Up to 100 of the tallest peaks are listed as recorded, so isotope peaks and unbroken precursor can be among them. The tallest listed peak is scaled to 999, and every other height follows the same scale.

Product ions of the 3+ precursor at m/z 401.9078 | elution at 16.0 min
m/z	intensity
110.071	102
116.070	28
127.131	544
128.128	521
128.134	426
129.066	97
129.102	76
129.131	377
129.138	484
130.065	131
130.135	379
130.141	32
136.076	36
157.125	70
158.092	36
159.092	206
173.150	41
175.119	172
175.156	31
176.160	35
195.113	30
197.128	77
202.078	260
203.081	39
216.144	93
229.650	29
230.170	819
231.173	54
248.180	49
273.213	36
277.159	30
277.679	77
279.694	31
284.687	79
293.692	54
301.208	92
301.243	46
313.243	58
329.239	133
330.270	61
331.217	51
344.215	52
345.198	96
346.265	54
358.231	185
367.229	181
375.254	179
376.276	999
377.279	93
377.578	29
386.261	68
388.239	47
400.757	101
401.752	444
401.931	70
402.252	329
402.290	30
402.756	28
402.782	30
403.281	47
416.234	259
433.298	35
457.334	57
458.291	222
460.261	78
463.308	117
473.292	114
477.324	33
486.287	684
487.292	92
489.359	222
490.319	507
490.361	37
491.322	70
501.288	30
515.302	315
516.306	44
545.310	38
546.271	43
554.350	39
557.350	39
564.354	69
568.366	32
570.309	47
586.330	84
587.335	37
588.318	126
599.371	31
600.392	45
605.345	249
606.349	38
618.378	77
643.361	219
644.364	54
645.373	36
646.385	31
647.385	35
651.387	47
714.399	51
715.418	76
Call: (tmt)-DAVAGANK(tmt)
P(correct): 0.99
Close rivals: -
Modifications: a TMT 6/10/11-plex tag on the N-terminus and a TMT 6/10/11-plex tag on K8 | Molecular formula: C46[13C]8H92N12[15N]2O16 | Calculated monoisotopic mass: 1202.7025 Da | Bonds covered: 7 of 7 | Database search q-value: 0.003 | Neutral mass: 1202.702 Da | Residues the ladder does not order: none
Peaks accounted for: {"376.276": "y1", "490.319": "y2", "618.378": "y4", "345.198": "b1", "416.234": "b2", "515.302": "b3", "643.361": "b5", "714.399": "b6", "473.292": "y2-NH3", "388.239": "a2", "230.170": "cleaved tag", "127.131": "reporter", "128.128": "reporter", "128.134": "reporter", "129.131": "reporter", "129.138": "reporter", "130.135": "reporter", "130.141": "reporter", "231.173": "cleaved tag iso1", "377.279": "y1 iso1", "491.322": "y2 iso1", "516.306": "b3 iso1", "644.364": "b5 iso1", "645.373": "b5 iso2"}

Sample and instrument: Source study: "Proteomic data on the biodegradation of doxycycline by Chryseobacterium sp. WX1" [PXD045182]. This sample is of Chryseobacterium sp. P567 origin. Recorded for this sample: strain: WX1; material: cells; time: 24 h; medium: doxycycline degradation medium. The peptides come from proteins digested with trypsin. The fragmentation method was HCD, and the measurements were made on Orbitrap Exploris 480.